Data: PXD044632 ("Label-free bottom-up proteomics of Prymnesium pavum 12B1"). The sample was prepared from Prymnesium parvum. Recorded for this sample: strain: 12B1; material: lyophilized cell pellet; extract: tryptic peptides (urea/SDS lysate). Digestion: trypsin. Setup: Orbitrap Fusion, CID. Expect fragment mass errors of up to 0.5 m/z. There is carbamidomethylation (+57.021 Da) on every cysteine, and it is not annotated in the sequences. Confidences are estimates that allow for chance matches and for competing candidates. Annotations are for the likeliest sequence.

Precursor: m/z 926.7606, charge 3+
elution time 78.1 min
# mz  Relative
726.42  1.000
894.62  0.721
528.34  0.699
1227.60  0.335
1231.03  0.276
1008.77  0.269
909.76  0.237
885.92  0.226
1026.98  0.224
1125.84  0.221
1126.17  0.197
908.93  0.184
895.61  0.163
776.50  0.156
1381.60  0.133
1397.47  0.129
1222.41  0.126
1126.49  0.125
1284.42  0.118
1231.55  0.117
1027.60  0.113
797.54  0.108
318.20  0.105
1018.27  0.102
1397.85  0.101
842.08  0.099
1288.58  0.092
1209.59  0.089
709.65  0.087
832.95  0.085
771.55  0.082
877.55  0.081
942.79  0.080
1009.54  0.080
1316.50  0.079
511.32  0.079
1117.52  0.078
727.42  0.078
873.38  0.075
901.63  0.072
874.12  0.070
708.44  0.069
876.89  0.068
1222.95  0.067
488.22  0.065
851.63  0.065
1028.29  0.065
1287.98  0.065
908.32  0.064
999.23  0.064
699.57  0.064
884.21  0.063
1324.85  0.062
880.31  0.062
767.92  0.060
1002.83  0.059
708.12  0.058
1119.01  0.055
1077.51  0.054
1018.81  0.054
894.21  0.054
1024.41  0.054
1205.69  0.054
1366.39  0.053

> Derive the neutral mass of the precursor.
2777.260 Da; that is (m/z − 1.00728) times 3.

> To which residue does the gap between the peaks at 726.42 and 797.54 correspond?
A gap of 71.12 fits alanine (A), residue mass 71.04.

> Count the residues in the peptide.
Residue count: 27.

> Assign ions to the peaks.
* 318.20 = y3+
* 511.32 = y5-NH3+
* 528.34 = y5+
* 699.57 = b13++
* 708.44 = y7-H2O+
* 726.42 = y7+
* 727.42 = y7+ isotope
* 776.50 = y16++ or b15-H2O++
* 797.54 = y8+
* 832.95 = y17++
* 876.89 = b17-H2O++
* 884.21 = b8+
* 885.92 = b17++
* 894.62 = y9+
* 895.61 = y9+ isotope
* 942.79 = b18++
* 999.23 = b9+
* 1008.77 = y10+
* 1026.98 = b20++
* 1077.51 = y11-H2O+
* 1125.84 = b22++
* 1209.59 = y12+
* 1227.60 = b11+
* 1231.03 = b24++
* 1284.42 = b12+
* 1288.58 = y25++ or b25++
* 1324.85 = y13+
* 1381.60 = y14+
* 1397.47 = b13+

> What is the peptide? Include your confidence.
* AMVVHCDADDLGLGDNSNPAPTPINGK: 0.99

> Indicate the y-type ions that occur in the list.
y3, y5, y7, y8, y9, y10, y12, y13, y14 and y17.

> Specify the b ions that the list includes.
b8, b9, b11, b12, b13, b17, b18, b20, b22 and b24.

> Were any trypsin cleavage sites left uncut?
It has none.

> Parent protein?
Superoxide dismutase copper/zinc binding domain-containing protein (AB1Y20_011535, A0AB34IIH6), residues 156 to 182.